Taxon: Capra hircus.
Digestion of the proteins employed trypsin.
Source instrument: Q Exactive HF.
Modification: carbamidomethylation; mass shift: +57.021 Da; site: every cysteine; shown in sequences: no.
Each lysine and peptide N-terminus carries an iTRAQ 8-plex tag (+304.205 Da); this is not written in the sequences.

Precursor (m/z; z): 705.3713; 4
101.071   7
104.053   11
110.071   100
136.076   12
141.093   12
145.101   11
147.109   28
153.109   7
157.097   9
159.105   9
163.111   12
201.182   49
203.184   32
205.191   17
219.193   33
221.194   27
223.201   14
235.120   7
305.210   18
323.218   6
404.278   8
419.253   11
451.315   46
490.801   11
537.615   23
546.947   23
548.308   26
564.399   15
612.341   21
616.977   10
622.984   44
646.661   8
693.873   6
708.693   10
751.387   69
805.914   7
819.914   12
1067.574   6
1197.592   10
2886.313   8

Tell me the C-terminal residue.
K, lysine.

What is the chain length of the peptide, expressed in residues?
16 residues long.

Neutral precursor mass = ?
With 1.00728 as the proton mass, (m/z − 1.00728) × 4 = 2817.456 Da.

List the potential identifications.
  NKEDQYDHLDAADMLK - high

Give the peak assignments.
immonium Q: 101.071
immonium M: 104.053
immonium H: 110.071
immonium Y: 136.076
whole tag: 305.210
b1: 419.253
y1: 451.315
b3^2: 490.801
b8^3: 546.947
b4^2: 548.308
y2: 564.399
b5^2: 612.341
b10^3: 622.984
b11^3: 646.661
b6^2: 693.873
b7^2: 751.387
b8^2: 819.914
y7: 1067.574

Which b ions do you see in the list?
b1, b3, b4, b5, b6, b7, b8, b10 and b11.

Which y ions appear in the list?
y1, y2 and y7.

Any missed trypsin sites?
After K2; 1 in total.